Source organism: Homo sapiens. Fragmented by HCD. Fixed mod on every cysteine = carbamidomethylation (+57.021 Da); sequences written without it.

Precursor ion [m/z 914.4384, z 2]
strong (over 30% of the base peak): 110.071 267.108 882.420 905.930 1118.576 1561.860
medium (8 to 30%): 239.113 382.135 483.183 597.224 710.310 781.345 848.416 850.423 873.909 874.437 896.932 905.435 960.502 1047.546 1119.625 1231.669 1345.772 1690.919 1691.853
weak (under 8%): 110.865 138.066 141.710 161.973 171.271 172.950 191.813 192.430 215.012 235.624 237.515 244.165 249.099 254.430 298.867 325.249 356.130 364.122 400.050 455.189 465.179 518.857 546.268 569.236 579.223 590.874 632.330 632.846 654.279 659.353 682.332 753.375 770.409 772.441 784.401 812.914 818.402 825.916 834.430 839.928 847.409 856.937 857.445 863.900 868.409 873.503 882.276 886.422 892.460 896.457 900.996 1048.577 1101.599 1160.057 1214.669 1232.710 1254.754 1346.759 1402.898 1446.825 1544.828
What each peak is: imm. H 110.07; a2 239.11; b2-H2O 249.10; b2 267.11; b3-H2O 364.12; b3 382.14; a4 455.19; b4-H2O 465.18; b4 483.18; y5 546.27; b5-H2O 579.22; b5 597.22; y6 659.35; b6 710.31; y7 772.44; b7 781.35; b14^2 784.40; b15^2 812.91; b16^2 848.42; precursor-H2O^2 905.44; precursor-NH3^2 905.93; y9 960.50; y10 1047.55; y11 1118.58; y12 1231.67
Putative IDs:
  HEDTNLASSTLLREGAN, 99%
Monoisotopic mass: 1826.8759 Da; Share of listed intensity explained: 48%; Cleavages seen: 13 of 16; Organism: Homo sapiens; Measured neutral mass: 1826.862 Da